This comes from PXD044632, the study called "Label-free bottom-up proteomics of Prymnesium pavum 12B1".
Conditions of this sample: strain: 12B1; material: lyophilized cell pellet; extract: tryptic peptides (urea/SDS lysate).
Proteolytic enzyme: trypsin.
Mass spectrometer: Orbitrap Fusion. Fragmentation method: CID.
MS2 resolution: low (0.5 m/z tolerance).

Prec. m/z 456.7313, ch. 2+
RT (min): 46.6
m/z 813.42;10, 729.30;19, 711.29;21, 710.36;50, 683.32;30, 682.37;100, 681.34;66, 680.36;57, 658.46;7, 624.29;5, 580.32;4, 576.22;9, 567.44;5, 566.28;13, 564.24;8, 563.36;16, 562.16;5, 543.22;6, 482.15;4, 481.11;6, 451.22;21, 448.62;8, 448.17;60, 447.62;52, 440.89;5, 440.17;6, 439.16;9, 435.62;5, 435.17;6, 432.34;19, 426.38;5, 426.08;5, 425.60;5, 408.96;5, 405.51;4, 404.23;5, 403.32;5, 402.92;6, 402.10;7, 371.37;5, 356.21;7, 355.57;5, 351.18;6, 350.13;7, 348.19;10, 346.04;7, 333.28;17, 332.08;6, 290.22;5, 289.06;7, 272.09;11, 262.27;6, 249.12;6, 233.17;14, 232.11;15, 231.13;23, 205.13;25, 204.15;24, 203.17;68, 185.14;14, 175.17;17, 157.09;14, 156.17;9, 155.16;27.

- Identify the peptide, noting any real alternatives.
  * TTFMVASR (confidence 99%)

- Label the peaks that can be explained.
  157.09	y1-18
175.17	y1 or a2
185.14	b2-18
203.17	b2
262.27	y2
333.28	y3
350.13	b3
432.34	y4
448.17	prec-18^2
563.36	y5
564.24	y5+i
580.32	b5
710.36	y6
711.29	y6+i

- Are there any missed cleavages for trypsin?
  None were missed.

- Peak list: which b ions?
  b2, b3 and b5.

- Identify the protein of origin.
  Alpha-glucosidase (AB1Y20_009130, A0AB34K0R0), residues 61 to 68.